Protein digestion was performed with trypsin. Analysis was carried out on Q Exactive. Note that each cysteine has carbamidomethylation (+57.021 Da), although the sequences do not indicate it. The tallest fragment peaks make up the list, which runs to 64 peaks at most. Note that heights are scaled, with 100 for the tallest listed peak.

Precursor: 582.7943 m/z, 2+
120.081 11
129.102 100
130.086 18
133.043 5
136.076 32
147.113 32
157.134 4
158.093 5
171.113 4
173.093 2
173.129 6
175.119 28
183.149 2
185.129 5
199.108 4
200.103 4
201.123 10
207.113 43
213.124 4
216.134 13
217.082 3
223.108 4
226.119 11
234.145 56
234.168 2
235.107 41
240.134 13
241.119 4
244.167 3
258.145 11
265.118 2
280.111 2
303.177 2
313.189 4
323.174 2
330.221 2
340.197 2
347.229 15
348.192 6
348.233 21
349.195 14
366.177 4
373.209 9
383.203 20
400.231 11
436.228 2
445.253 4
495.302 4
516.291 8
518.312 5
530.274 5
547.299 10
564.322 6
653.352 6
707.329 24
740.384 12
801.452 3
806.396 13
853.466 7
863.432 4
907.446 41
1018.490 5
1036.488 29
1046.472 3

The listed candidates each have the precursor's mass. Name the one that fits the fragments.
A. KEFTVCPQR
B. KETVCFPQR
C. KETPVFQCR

Choose B, KETVCFPQR. The counts of b and y ions that match are 6 for A, 9 for B and 5 for C.

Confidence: 99%
Ion assignments:
175.12 → y1
303.18 → y2
400.23 → y3
547.30 → y4
707.33 → y5
806.40 → y6
907.45 → y7
1036.49 → y8
258.15 → b2
158.09 → y1-NH3
383.20 → y3-NH3
530.27 → y4-NH3
240.13 → b2-H2O
241.12 → b2-NH3
120.08 → Imm-F
133.04 → Imm-C(cam)